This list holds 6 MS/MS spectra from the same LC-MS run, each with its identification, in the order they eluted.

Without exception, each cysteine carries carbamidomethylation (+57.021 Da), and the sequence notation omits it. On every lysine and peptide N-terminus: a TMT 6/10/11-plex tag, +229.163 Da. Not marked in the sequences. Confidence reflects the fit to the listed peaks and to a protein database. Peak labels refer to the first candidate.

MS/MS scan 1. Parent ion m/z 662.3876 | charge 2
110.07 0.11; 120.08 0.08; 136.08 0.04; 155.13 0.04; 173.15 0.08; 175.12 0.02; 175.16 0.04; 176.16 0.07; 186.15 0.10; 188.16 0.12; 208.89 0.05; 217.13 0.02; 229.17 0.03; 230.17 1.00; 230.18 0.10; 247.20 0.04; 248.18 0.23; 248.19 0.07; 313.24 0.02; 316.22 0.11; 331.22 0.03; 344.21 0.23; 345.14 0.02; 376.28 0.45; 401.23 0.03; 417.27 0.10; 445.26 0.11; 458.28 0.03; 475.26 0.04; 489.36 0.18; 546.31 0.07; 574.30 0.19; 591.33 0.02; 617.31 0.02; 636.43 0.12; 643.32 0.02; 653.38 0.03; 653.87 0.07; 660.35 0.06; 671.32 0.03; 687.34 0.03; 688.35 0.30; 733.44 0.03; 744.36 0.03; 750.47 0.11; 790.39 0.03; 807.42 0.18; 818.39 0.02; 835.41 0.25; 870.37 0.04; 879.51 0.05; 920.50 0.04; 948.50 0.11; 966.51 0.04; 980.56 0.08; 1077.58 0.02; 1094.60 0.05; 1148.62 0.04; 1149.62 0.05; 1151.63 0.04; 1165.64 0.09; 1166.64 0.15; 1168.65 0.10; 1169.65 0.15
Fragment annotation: imm F 120.08, intact tag 230.17, a1 316.22, b1 344.21, int(TEN) 345.14, y1 376.28, a2 417.27, b2 445.26, y2 489.36, a3 546.31, b3 574.30, y3 636.43, prec-H2O²⁺ 653.38, prec-NH3²⁺ 653.87, a4 660.35, b4-NH3 671.32, b4 688.35, y4-NH3 733.44, y4 750.47, a5 807.42, b5-NH3 818.39, b5 835.41, y5 879.51, a6 920.50, b6 948.50, y6 980.56
Proposed peptides:
1. NTENFLK - 0.99
Monoisotopic mass: 1322.7600 Da; Precursor mass error: +0.5 ppm; Organism: Homo sapiens; Order not fixed by the main ion series: none

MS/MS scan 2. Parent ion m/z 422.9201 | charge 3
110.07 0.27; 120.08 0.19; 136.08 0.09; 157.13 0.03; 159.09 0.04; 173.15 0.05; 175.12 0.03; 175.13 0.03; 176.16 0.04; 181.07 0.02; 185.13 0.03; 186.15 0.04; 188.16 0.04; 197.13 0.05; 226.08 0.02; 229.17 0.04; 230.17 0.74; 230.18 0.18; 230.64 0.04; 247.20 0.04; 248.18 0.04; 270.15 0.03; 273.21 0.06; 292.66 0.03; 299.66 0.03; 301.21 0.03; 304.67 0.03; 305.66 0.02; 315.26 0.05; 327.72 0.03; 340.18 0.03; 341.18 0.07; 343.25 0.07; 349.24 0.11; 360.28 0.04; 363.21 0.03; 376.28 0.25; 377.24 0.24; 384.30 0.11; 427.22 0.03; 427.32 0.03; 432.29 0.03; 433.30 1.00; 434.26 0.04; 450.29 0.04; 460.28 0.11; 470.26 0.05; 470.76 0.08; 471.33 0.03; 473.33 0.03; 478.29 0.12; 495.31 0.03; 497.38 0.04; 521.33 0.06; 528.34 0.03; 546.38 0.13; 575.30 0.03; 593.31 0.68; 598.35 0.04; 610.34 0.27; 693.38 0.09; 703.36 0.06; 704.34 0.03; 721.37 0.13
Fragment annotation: imm F 120.08, intact tag 230.17, a1 349.24, y1 376.28, b1 377.24, y2 433.30, a2 450.29, b2-H2O 460.28, b2 478.29, y3 546.38, b3-H2O 575.30, b3 593.31, a4 693.38, b4-H2O 703.36, b4-NH3 704.34, b4 721.37
Proposed peptides:
1. FTDQLGK - 0.99
Monoisotopic mass: 1265.7385 Da; Precursor mass error: -0.0 ppm; Organism: Homo sapiens; Order not fixed by the main ion series: none

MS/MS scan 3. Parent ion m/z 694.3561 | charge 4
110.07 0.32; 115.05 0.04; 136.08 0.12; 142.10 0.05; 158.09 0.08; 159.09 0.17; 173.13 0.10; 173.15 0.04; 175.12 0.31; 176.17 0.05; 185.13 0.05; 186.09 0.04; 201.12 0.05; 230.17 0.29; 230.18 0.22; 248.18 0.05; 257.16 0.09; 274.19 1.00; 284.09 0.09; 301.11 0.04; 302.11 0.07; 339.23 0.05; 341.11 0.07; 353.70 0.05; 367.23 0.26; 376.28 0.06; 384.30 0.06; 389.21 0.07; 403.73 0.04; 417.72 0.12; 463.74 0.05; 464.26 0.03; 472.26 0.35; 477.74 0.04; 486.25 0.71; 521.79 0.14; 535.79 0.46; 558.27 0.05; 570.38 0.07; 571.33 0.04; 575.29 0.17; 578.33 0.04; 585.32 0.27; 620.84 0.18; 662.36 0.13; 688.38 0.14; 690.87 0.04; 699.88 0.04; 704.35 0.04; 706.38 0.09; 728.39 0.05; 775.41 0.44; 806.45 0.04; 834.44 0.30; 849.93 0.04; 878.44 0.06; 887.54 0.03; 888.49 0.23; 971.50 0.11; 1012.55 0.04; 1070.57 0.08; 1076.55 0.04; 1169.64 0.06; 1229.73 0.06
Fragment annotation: imm H 110.07, int(GG) 115.05, y1-NH3 158.09, imm W 159.09, int(LS-CO) 173.13, y1 175.12, int(GQ) 186.09, int(LS) 201.12, intact tag 230.17, y2-NH3 257.16, y2 274.19, int(GQD) 301.11, int(WD) 302.11, a1 339.23, b4²⁺ 353.70, b1 367.23, y3 389.21, b5²⁺ 417.72, int(QHVV) 464.26, b6-NH3²⁺ 477.74, b6²⁺ 486.25, b7²⁺ 535.79, y4-NH3 558.27, y4 575.29, b3 578.33, b8²⁺ 585.32, b9²⁺ 620.84, b10-H2O²⁺ 662.36, y5 688.38, b11-H2O²⁺ 690.87, b11²⁺ 699.88, int(PNQQHV) 704.35, b4 706.38, b12²⁺ 728.39, y6 775.41, a5 806.45, b5 834.44, b14²⁺ 849.93, b15²⁺ 878.44, y7 888.49, b6 971.50, b7 1070.57, y9 1076.55, b8 1169.64
Proposed peptides:
1. HPNQQHVVATGGQDGMLSIWDVR - 0.99
Monoisotopic mass: 2773.3921 Da; Precursor mass error: +1.1 ppm; Organism: Homo sapiens; Order not fixed by the main ion series: P2-N3, T10-G11, Q13-D14

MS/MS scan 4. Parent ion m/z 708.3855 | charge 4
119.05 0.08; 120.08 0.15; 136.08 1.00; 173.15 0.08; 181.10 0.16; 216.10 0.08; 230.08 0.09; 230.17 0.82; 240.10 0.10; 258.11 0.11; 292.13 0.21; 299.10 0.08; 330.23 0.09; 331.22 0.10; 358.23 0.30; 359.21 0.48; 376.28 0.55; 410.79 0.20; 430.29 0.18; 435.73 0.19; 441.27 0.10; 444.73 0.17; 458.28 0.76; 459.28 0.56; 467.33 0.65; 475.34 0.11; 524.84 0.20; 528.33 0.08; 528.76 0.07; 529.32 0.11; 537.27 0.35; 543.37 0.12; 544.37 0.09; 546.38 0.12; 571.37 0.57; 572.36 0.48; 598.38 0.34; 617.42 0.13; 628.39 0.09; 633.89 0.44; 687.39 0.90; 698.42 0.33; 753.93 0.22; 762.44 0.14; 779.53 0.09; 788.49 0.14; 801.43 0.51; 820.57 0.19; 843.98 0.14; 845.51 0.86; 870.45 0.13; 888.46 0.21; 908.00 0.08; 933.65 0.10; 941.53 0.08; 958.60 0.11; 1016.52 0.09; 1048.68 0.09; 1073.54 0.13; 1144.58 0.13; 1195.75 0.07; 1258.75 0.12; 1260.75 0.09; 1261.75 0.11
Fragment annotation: imm F 120.08, imm Y 136.08, int(SQ) 216.10, int(DN) 230.08, intact tag 230.17, int(QE-H2O) 240.10, int(QE) 258.11, int(YQ) 292.13, a1 330.23, b1 358.23, y1 376.28, y3²⁺ 410.79, b2-H2O 441.27, b2 459.28, y4²⁺ 467.33, y5²⁺ 524.84, a3 544.37, b3 572.36, y6²⁺ 598.38, y7²⁺ 633.89, b4 687.39, y8²⁺ 698.42, y9-NH3²⁺ 753.93, y9²⁺ 762.44, b5 801.43, y3 820.57, y10²⁺ 843.98, b6-H2O 870.45, b6 888.46, y12²⁺ 908.00, y4 933.65, b7 1016.52, y5 1048.68, b8 1073.54, b9 1144.58, y6 1195.75
Proposed peptides:
1. QTIDNSQGAYQEAFDISKK - 0.99
Monoisotopic mass: 2829.5117 Da; Precursor mass error: +0.4 ppm; Organism: Homo sapiens; Order not fixed by the main ion series: S17-K18
Likely interfering peptide: EVIPMAAVK, 2+, precursor 708.44. Ions: b2 458.28, y2 475.34, y3 546.38, b3 571.37, y4 617.42, y6 845.51, b7 941.53, y7 958.60

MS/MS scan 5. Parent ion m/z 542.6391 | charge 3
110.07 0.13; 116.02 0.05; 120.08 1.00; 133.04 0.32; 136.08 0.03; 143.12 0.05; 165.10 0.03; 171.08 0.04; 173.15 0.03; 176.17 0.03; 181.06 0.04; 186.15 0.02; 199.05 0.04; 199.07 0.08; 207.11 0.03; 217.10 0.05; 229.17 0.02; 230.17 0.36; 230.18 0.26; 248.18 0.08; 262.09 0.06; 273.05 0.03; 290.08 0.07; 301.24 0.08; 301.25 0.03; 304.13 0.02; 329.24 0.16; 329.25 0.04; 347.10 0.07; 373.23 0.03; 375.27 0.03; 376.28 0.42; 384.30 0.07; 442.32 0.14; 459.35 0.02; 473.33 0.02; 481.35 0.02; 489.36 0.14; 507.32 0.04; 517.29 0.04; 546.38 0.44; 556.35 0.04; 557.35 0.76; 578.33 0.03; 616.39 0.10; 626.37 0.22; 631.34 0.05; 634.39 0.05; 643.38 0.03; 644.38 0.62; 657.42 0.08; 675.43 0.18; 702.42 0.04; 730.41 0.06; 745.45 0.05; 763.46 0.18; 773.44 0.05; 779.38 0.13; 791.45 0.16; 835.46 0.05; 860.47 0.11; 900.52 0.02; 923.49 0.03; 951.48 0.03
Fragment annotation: imm F 120.08, imm C(cam) 133.04, intact tag 230.17, int(CE-CO) 262.09, int(CE) 290.08, a1 301.24, b1 329.24, int(CEG) 347.10, y1 376.28, b2 442.32, y2 489.36, y3 546.38, b3 557.35, a4 616.39, b4-H2O 626.37, b4 644.38, y4-H2O 657.42, y4 675.43, a5 763.46, b5-H2O 773.44, b5 791.45, y5 835.46, a6 923.49, b6 951.48
Proposed peptides:
1. VLDSFCEGLK - 0.99
Monoisotopic mass: 1624.8900 Da; Precursor mass error: +3.3 ppm; Organism: Bos taurus; Order not fixed by the main ion series: none

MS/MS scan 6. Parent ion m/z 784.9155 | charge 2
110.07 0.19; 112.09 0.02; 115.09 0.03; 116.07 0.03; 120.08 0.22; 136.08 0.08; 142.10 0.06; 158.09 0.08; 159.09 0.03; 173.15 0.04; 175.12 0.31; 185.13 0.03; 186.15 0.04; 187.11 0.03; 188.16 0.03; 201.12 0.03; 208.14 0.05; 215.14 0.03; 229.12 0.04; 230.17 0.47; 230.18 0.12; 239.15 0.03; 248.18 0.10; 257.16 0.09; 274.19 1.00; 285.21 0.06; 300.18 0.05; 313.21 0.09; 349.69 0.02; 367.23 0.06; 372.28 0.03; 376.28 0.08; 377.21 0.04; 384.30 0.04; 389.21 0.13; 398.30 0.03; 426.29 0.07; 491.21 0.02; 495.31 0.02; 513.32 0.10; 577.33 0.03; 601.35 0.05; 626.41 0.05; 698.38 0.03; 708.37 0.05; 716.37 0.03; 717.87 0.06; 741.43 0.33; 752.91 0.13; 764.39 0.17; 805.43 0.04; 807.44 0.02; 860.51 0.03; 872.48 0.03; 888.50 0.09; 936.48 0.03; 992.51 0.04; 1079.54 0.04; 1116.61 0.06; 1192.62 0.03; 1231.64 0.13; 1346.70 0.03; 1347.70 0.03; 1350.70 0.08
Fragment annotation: imm R-NH3 112.09, imm F 120.08, y1-NH3 158.09, y1 175.12, intact tag 230.17, y2-NH3 257.16, y2 274.19, b1 377.21, y3 389.21, b2-CH4SO 426.29, int(DFLD) 491.21, b3-CH4SO 513.32, b3 577.33, b4-CH4SO 626.41, b5-CH4SO 741.43, prec-CH4SO²⁺ 752.91, y6 764.39, b5 805.43, b6-CH4SO 888.50, y8 992.51, y9 1079.54, b8-CH4SO 1116.61, y10 1192.62, b9-CH4SO 1231.64
Proposed peptides:
1. M(+15.99)LSLDFLDDVR - 0.99
Monoisotopic mass: 1567.8119 Da; Precursor mass error: +2.9 ppm; Organism: Homo sapiens; Order not fixed by the main ion series: L4-D5, F6-D8

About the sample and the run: Material from Homo sapiens was analysed. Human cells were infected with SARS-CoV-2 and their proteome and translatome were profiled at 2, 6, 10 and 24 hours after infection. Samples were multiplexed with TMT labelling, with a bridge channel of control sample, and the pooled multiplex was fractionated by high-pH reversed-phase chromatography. Sample conditions: run type: fraction series; material: cells; fraction: 5. Digestion was done with trypsin. Fragmentation was carried out by HCD, with Q Exactive HF as the instrument.